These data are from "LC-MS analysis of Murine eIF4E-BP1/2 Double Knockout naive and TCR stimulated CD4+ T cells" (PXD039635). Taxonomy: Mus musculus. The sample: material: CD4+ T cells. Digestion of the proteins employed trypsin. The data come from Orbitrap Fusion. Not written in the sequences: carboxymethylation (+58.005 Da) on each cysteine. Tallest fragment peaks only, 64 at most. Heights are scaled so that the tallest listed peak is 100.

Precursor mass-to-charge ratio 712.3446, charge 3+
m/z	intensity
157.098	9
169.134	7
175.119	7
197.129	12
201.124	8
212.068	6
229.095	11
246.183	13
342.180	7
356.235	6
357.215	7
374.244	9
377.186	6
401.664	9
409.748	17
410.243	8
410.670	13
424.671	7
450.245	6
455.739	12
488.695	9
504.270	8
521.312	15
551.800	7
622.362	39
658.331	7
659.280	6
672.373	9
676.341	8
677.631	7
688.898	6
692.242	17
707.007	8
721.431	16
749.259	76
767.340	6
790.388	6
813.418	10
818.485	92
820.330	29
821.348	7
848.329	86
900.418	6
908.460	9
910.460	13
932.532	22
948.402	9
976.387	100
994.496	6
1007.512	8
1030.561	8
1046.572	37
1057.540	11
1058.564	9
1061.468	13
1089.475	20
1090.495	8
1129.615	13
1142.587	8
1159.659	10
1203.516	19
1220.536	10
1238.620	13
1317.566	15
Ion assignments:
  157.098 int GV
  169.134 int PV-CO
  197.129 int PV
  201.124 int VT
  229.095 int NN
  246.183 y2
  342.180 int INN
  356.235 y3-H2O
  357.215 y3-NH3
  374.244 y3
  377.186 int TFQ
  409.748 y7^2+
  424.671 b8^2+
  488.695 b9^2+
  521.312 y4
  622.362 y5
  659.280 b12^2+
  672.373 int PVTFQV
  692.242 b6
  721.431 y6
  749.259 b7
  818.485 y7
  820.330 a8
  848.329 b8
  932.532 y8
  976.387 b9
  1046.572 y9
  1089.475 b10
  1159.659 y10
  1203.516 b11
  1317.566 b12
Leading candidate: SRGDCDGVQINNPVTFQVK (0.99)
Calculated mass: 2134.0113 Da; Backbone bonds with an ion: 12 of 18; Protein: Integrin beta-2 (Itgb2, P11835); Location: 397-415; Taxon: Mus musculus; Precursor neutral mass: 2134.012 Da; Order taken from the database: S1-D6, V18-K19